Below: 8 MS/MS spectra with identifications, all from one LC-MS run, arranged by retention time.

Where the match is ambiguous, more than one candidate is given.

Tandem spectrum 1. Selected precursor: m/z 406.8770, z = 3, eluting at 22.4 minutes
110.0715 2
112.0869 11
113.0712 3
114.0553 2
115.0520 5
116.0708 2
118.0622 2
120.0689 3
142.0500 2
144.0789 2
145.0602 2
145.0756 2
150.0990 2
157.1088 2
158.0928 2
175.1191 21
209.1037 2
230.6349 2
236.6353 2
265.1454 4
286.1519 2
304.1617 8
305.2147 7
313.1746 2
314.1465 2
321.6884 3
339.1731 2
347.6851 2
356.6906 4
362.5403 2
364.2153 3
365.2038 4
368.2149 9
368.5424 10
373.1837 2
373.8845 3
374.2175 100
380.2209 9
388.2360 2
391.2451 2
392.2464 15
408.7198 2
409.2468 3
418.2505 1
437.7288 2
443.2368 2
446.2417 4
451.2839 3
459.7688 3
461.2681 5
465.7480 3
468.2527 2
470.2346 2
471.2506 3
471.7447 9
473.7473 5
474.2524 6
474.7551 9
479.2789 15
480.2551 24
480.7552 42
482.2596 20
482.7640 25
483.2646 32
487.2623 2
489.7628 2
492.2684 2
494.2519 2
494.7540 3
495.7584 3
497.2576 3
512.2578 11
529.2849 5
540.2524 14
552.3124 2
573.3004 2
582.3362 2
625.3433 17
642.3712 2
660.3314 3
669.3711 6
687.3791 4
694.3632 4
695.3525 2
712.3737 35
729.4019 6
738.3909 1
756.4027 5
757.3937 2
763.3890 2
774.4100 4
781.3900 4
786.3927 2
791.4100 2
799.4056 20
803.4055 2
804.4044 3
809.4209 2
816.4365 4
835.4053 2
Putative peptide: (+304.21)-SSLS(+79.97)RER
Estimated confidence: secure
Alternatives: none
Fragment assignments: 374.2175 [prec-H3PO4+++], 175.1191 [y1+], 479.2789 [b2+], 392.2464 [b1+], 112.0869 [Imm-R-NH3], 304.1617 [y2+], 305.2147 [cleaved tag], 729.4019 [y6-H3PO4+], 529.2849 [y4-H3PO4+], 461.2681 [b2-H2O+], 365.2038 [y6-H3PO4++], 265.1454 [y4-H3PO4++], 409.2468 [b5-H3PO4++], 321.6884 [y5-H3PO4++], 451.2839 [a2+], 158.0928 [y1-NH3+], 443.2368 [y3-NH3+], 642.3712 [y5-H3PO4+], 286.1519 [y2-H2O+], 230.6349 [y3++], 157.1088 [y1-H2O+]

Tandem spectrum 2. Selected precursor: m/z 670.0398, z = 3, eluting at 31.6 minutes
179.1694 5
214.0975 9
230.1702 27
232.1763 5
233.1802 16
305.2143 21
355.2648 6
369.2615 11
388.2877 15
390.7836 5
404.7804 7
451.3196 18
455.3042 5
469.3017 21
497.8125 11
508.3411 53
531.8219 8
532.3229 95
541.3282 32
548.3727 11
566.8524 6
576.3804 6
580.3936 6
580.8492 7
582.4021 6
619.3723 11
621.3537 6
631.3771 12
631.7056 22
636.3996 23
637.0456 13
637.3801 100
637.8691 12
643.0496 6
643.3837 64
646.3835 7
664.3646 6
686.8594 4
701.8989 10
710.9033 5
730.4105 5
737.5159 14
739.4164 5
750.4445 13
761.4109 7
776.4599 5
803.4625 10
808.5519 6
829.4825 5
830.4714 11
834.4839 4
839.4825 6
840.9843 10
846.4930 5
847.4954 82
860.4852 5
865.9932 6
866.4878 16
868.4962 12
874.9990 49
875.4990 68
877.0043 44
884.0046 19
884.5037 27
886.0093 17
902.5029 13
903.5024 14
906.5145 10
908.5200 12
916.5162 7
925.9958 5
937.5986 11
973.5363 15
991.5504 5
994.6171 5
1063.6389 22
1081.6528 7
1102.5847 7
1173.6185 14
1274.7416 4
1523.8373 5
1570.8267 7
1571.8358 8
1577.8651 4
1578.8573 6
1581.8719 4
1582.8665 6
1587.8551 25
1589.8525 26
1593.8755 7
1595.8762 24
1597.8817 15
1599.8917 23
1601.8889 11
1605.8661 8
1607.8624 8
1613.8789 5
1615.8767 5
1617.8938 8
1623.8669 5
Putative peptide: (+304.21)-K(+304.21)AEGS(+79.97)PNQGK(+304.21)
Estimated confidence: secure
Alternatives: none
Fragment assignments: 637.3801 [prec-H3PO4+++], 532.3229 [b5-H3PO4++], 847.4954 [y5+], 508.3411 [y2+], 636.3996 [y3+], 1063.6389 [b5-H3PO4+], 305.2143 [cleaved tag], 469.3017 [b3++], 451.3196 [y1+], 973.5363 [y7-H3PO4+], 1173.6185 [y9-H3PO4+], 737.5159 [b1+], 750.4445 [y4+], 637.8691 [b7-H3PO4++], 369.2615 [b1++], 830.4714 [y5-NH3+], 497.8125 [b4++], 937.5986 [b3+], 619.3723 [y3-NH3+], 701.8989 [b8-H3PO4++], 916.5162 [y6-H3PO4+], 1102.5847 [y8-H3PO4+], 580.8492 [b6-H3PO4++], 404.7804 [b2++], 808.5519 [b2+], 664.3646 [prec-NH3+++], 730.4105 [b9-H3PO4++], 994.6171 [b4+], 1274.7416 [b7-H3PO4+], 686.8594 [b7++]

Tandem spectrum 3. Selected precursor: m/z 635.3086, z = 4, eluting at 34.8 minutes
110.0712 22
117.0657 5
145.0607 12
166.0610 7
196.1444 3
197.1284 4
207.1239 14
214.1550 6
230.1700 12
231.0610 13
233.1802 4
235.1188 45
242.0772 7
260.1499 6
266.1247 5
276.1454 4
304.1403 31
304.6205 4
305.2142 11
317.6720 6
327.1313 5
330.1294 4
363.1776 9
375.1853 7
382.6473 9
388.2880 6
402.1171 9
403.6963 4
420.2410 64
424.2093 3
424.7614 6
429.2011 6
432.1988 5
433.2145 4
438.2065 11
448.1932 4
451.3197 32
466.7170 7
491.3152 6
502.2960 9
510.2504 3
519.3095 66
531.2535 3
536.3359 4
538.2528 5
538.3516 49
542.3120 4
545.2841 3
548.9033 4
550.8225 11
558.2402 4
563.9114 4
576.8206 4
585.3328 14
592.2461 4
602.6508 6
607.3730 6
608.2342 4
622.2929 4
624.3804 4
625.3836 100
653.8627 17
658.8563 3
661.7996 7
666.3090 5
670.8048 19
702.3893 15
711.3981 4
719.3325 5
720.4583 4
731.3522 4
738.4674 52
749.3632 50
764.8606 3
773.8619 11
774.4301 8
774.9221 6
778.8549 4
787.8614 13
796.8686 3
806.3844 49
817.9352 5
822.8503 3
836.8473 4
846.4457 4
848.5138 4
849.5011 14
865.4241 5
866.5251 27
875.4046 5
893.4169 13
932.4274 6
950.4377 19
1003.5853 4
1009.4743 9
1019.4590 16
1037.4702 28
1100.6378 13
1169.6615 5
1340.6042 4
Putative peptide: (+304.21)-DVDDGSGSPHS(+79.97)PHQLSSK(+304.21)
Estimated confidence: secure
Alternatives: none
Fragment assignments: 625.3836 [y3+], 519.3095 [b2+], 420.2410 [b1+], 738.4674 [y4+], 749.3632 [b4+], 806.3844 [b5+], 538.3516 [y2+], 235.1188 [int. PH], 451.3197 [y1+], 1037.4702 [b8+], 866.5251 [y5+], 110.0712 [Imm-H], 950.4377 [b7+], 670.8048 [b11-H3PO4++], 653.8627 [y9-H3PO4++], 1019.4590 [b8-H2O+], 702.3893 [y10-H3PO4++], 849.5011 [y5-NH3+], 585.3328 [y8-H3PO4++], 207.1239 [int. PH-CO], 1100.6378 [y7+], 231.0610 [int. DD], 893.4169 [b6+], 787.8614 [b13-H3PO4++], 145.0607 [int. GS], 550.8225 [y7++], 305.2142 [cleaved tag], 1009.4743 [a8+], 402.1171 [int. PHS(+79.97)], 502.2960 [y6++], 363.1776 [int. PHQ], 491.3152 [a2+], 932.4274 [b7-H2O+], 607.3730 [y3-H2O+], 424.7614 [y5-H2O++], 865.4241 [a6+], 117.0657 [int. GS-CO], 817.9352 [y13-H3PO4++], 875.4046 [b6-H2O+], 1169.6615 [y8-H3PO4+], 719.3325 [b12-H3PO4++], 266.1247 [int. HQ], 836.8473 [b13++], 846.4457 [y14-H3PO4++], 558.2402 [b13+++], 848.5138 [y5-H2O+], 731.3522 [b4-H2O+], 1003.5853 [y6+], 1340.6042 [b11-H3PO4+], 542.3120 [y7-NH3++], 330.1294 [int. VDD], 720.4583 [y4-H2O+]

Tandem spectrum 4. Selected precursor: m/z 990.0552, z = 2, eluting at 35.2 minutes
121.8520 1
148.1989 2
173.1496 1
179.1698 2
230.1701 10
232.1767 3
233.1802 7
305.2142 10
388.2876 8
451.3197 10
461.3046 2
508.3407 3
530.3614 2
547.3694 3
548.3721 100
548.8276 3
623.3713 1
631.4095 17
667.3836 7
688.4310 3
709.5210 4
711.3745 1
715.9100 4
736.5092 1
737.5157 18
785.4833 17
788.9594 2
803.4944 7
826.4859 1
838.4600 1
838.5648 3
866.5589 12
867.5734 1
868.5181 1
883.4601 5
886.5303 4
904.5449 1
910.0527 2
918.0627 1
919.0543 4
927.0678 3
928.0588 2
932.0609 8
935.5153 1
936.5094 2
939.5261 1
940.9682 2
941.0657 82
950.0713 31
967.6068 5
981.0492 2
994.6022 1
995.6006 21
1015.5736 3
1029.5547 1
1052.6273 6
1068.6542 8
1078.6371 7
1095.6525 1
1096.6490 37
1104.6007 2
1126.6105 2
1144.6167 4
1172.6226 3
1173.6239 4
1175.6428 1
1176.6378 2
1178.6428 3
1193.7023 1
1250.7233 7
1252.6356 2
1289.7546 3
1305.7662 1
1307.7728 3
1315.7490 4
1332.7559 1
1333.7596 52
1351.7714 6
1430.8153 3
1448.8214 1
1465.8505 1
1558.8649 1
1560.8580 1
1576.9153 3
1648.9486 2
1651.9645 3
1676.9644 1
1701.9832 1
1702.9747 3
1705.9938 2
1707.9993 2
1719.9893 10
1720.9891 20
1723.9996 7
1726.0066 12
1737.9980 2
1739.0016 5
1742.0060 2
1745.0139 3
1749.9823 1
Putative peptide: (+304.21)-K(+304.21)EETPGT(+79.97)PK(+304.21)
Estimated confidence: secure
Alternatives: none
Fragment assignments: 548.3721 [y2+], 941.0657 [prec-H3PO4++], 1333.7596 [b7-H3PO4+], 1096.6490 [b4+], 995.6006 [b3+], 737.5157 [b1+], 631.4095 [y3-H3PO4+], 785.4833 [y5-H3PO4+], 866.5589 [b2+], 305.2142 [cleaved tag], 451.3197 [y1+], 1068.6542 [a4+], 1250.7233 [b6+], 667.3836 [b7-H3PO4++], 1078.6371 [b4-H2O+], 883.4601 [y5+], 967.6068 [a3+], 886.5303 [y6-H3PO4+], 709.5210 [a1+], 1144.6167 [y8-H3PO4+], 715.9100 [b8-H3PO4++], 1430.8153 [b8-H3PO4+], 548.8276 [b4++], 688.4310 [y4-H3PO4+], 838.5648 [a2+], 1015.5736 [y7-H3PO4+], 981.0492 [prec-H2O++], 530.3614 [y2-H2O+], 711.3745 [y3-H2O+], 1193.7023 [b5+]

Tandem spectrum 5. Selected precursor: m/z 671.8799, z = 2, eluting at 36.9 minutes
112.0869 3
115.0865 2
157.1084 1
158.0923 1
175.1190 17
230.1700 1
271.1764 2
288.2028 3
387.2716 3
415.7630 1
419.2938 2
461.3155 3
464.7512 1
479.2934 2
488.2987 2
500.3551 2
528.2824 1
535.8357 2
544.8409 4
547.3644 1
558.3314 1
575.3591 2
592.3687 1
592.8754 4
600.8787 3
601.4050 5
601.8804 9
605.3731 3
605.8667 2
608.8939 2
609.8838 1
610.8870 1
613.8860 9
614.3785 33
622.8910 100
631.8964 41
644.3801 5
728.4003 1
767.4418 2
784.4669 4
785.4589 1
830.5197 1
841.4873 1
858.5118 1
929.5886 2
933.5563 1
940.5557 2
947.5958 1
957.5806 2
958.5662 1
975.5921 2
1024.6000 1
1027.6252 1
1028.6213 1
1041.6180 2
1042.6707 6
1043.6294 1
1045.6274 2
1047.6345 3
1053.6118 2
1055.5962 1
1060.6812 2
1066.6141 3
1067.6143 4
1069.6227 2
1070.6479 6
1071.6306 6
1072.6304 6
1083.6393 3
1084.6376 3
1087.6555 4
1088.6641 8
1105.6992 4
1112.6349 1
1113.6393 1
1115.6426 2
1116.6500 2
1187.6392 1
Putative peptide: (+304.21)-RNS(+79.97)TIVLR
Estimated confidence: secure
Alternatives: none
Fragment assignments: 622.8910 [prec-H3PO4++], 175.1190 [y1+], 644.3801 [b3-H3PO4+], 601.4050 [y5+], 784.4669 [y7-H3PO4+], 387.2716 [y3+], 461.3155 [b1+], 112.0869 [Imm-R-NH3], 288.2028 [y2+], 479.2934 [b6-H3PO4++], 957.5806 [b6-H3PO4+], 271.1764 [y2-NH3+], 575.3591 [b2+], 500.3551 [y4+], 535.8357 [b7-H3PO4++], 158.0923 [y1-NH3+], 858.5118 [b5-H3PO4+], 528.2824 [b6++], 547.3644 [a2+], 558.3314 [b2-NH3+], 157.1084 [y1-H2O+]

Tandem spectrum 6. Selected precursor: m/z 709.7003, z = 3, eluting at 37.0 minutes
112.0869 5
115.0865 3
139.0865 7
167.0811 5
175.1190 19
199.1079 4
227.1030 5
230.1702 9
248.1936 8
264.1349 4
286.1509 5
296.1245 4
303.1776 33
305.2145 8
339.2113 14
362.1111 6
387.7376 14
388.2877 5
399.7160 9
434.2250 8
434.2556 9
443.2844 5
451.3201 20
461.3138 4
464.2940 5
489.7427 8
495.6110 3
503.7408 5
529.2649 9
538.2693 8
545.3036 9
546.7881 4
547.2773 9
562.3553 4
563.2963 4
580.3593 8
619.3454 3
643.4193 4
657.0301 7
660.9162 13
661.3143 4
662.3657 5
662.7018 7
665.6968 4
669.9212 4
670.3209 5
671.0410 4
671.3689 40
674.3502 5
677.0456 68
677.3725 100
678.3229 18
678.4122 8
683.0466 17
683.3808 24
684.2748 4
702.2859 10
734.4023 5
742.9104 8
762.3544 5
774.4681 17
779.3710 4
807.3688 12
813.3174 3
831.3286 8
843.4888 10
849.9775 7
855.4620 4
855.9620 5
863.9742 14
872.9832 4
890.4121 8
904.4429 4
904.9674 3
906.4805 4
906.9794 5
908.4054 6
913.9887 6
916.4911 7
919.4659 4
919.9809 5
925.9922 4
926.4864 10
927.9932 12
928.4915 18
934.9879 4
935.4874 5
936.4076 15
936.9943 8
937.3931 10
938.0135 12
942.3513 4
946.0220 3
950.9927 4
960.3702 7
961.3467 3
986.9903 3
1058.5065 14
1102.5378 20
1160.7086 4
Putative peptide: (+304.21)-RLS(+79.97)QRPTTEELEQR
Estimated confidence: secure
Alternatives: none
Fragment assignments: 677.0456 [prec-H3PO4+++], 303.1776 [y2+], 1102.5378 [y9+], 175.1190 [y1+], 863.9742 [b12-H3PO4++], 545.3036 [y4+], 305.2145 [cleaved tag], 742.9104 [b10-H3PO4++], 674.3502 [y5+], 286.1509 [y2-NH3+], 112.0869 [Imm-R-NH3], 464.2940 [b5-H3PO4++], 643.4193 [b3-H3PO4+], 904.4429 [y7+], 461.3138 [b1+]

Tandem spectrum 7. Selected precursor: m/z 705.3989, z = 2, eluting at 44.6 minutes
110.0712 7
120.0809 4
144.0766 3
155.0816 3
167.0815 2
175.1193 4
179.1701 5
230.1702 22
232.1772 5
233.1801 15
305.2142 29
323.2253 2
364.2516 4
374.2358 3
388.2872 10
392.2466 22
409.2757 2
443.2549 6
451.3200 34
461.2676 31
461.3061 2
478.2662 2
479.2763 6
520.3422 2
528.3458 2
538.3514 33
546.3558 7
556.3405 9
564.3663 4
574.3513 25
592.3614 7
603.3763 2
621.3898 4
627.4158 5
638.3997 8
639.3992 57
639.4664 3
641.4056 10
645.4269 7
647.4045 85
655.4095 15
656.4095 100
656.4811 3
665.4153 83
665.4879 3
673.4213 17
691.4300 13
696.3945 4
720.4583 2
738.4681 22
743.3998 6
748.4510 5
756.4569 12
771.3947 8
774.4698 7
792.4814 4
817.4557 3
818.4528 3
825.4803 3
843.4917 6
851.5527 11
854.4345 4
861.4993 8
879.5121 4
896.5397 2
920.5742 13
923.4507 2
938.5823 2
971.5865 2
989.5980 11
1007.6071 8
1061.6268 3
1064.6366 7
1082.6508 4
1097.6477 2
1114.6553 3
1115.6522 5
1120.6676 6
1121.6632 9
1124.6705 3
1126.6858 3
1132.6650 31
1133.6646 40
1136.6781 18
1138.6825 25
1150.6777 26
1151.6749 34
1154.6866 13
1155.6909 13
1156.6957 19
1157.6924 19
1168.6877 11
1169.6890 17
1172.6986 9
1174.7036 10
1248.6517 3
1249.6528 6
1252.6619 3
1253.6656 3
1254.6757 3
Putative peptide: (+304.21)-SS(+79.97)LVTSK(+304.21)
Estimated confidence: secure
Alternatives: none
Fragment assignments: 656.4095 [prec-H3PO4++], 639.3992 [y3+], 451.3200 [y1+], 538.3514 [y2+], 461.2676 [b2-H3PO4+], 305.2142 [cleaved tag], 574.3513 [b3-H3PO4+], 738.4681 [y4+], 392.2466 [b1+], 673.4213 [b4-H3PO4+], 920.5742 [y6-H3PO4+], 851.5527 [y5+], 771.3947 [b4+], 861.4993 [b6-H3PO4+], 774.4698 [b5-H3PO4+], 743.3998 [a4+], 696.3945 [prec-H2O++], 621.3898 [y3-H2O+], 364.2516 [a1+], 854.4345 [b5-H2O+], 720.4583 [y4-H2O+], 520.3422 [y2-H2O+]

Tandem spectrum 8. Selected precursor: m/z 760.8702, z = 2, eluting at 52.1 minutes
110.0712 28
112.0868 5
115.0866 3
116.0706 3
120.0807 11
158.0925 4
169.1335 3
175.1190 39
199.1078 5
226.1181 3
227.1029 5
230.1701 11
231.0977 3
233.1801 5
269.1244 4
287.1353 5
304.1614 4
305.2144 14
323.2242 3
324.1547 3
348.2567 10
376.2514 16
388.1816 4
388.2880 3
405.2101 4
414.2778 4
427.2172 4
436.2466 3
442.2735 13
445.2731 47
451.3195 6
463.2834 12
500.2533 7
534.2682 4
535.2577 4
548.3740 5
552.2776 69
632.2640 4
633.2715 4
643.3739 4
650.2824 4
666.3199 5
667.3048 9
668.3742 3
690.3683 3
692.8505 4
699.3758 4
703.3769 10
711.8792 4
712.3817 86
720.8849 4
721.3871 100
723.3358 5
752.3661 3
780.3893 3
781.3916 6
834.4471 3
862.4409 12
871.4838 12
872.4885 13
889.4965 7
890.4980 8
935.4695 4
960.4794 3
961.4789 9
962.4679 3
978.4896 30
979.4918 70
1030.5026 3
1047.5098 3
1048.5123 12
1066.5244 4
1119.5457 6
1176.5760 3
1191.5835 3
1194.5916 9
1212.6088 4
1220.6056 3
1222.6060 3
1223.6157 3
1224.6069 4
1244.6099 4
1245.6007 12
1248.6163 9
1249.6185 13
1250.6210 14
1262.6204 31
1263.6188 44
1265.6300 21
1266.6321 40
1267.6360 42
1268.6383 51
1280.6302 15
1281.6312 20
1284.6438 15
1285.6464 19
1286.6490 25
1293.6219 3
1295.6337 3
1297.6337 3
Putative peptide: (+304.21)-AS(+79.97)PTLDFTER
Estimated confidence: secure
Alternatives: none
Fragment assignments: 552.2776 [y4+], 445.2731 [b2-H3PO4+], 175.1190 [y1+], 978.4896 [y8+], 376.2514 [b1+], 305.2144 [cleaved tag], 872.4885 [b6-H3PO4+ iso1], 871.4838 [b6-H3PO4+], 120.0807 [Imm-F], 348.2567 [a1+], 667.3048 [y5+], 723.3358 [b4-H2O+], 112.0868 [Imm-R-NH3], 287.1353 [y2-NH3+], 643.3739 [b4-H3PO4+], 388.1816 [y3-NH3+], 158.0925 [y1-NH3+], 427.2172 [int. PTLD], 304.1614 [y2+], 711.8792 [prec-H3PO4++], 405.2101 [y3+], 650.2824 [y5-NH3+], 534.2682 [y4-H2O+], 1047.5098 [y9-H3PO4+], 780.3893 [y6+], 960.4794 [y8-H2O+]

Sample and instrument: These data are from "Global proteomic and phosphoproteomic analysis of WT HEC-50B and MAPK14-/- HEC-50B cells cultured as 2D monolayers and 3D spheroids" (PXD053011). Derived from Homo sapiens. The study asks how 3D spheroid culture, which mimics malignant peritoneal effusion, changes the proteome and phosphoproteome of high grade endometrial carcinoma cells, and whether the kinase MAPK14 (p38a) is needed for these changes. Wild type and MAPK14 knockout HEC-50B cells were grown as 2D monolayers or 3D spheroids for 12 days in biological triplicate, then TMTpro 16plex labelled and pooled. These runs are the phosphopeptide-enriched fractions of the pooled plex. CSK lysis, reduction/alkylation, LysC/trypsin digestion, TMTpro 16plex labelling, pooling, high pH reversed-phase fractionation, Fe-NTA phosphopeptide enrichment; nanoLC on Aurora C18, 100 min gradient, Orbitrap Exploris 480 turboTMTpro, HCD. Sample conditions: strain: HEC-50B; material: cells; time: 12 days culture; extract: phosphopeptides (Fe-NTA enrichment); mixed conditions: wild type and MAPK14 knockout, 2D monolayer and 3D spheroid; fraction: 1. Protein cleavage by trypsin. Fragmentation: HCD; instrument: Orbitrap Exploris 480.